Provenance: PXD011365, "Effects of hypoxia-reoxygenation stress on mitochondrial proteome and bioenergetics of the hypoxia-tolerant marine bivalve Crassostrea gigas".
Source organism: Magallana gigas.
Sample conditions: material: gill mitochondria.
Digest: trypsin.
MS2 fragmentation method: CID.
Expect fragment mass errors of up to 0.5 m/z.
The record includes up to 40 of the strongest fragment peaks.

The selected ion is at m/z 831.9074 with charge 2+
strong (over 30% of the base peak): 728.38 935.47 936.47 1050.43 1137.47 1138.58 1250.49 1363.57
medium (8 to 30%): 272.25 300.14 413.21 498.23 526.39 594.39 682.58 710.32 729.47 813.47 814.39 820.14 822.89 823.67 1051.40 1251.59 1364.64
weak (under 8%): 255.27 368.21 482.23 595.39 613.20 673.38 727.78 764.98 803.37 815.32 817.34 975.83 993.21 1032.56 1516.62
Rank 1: WLLLSDPEDTMSGAK
Estimated probability: 0.99
Alternatives: -
Mods: none
Formula: C73H115N17O25S
Error: +1.9 ppm
Intensity explained: 85%
What each peak is:
594.39,y6
935.47,y9
1050.43,y10
1137.47,y11
1250.49,y12
1363.57,y13
682.58,y13 2+
300.14,b2
413.21,b3
526.39,b4
728.38,b6
1516.62,b14
1032.56,y10-H2O
673.38,y13-H2O 2+
710.32,b6-H2O
272.25,a2
498.23,a4
822.89,precursor-H2O 2+
729.47,b6 13C
936.47,y9 13C
1051.40,y10 13C
1138.58,y11 13C
1251.59,y12 13C
1364.64,y13 13C